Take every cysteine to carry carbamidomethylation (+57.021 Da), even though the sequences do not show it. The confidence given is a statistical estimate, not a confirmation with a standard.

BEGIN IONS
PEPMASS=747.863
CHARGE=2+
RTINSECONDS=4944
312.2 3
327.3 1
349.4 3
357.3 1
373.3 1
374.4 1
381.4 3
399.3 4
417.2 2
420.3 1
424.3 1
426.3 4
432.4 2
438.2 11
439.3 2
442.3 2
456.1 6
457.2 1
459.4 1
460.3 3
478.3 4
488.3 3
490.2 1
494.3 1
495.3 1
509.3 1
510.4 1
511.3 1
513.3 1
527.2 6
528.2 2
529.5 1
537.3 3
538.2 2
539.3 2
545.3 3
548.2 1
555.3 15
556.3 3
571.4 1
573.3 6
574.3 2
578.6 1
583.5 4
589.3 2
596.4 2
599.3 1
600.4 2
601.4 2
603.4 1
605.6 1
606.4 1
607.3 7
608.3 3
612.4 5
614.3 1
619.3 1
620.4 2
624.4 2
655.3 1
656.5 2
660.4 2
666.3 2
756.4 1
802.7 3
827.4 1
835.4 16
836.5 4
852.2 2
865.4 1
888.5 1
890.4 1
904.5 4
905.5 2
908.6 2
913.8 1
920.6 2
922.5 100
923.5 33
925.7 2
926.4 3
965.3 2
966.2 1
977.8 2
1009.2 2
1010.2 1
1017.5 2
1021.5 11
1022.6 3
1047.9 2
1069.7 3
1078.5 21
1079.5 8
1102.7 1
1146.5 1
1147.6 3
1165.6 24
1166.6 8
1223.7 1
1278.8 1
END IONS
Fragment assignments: 478.3 -> y4 | 607.3 -> y5 | 835.4 -> y7 | 922.5 -> y8 | 1021.5 -> y9 | 1078.5 -> y10 | 1165.6 -> y11 | 583.5 -> y11 2+ | 417.2 -> b4 | 573.3 -> b6 | 1017.5 -> b10 | 460.3 -> y4-H2O | 904.5 -> y8-H2O | 1147.6 -> y11-H2O | 312.2 -> b3-H2O | 399.3 -> b4-H2O | 456.1 -> b5-H2O | 555.3 -> b6-H2O | 545.3 -> a6 | 457.2 -> b5-H2O M+1 | 574.3 -> b6 M+1 | 608.3 -> y5 M+1 | 836.5 -> y7 M+1 | 923.5 -> y8 M+1 | 1022.6 -> y9 M+1 | 1079.5 -> y10 M+1 | 1166.6 -> y11 M+1
Suggested sequence: ESISGVSLDEETTK (confident)
Calculated mass: 1493.7097 Da
Explained intensity: 68%
Bonds covered: 7 of 13
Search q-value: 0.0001

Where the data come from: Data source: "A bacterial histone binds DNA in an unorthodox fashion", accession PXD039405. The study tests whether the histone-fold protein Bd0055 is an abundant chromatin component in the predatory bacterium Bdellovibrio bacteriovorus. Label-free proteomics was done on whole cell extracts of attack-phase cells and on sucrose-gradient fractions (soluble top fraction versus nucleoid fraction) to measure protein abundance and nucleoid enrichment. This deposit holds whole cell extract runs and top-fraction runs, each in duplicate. Conditions of this sample: organism: Bdellovibrio bacteriovorus; material: cells; extract: sucrose gradient top fraction (soluble cytosolic proteins); method: LTQ Orbitrap Velos, CID, 120 min stepped gradient. The protein sample was treated with trypsin for digestion. The data were collected using CID fragmentation. Low-resolution MS/MS; allow 0.5 m/z on fragment masses.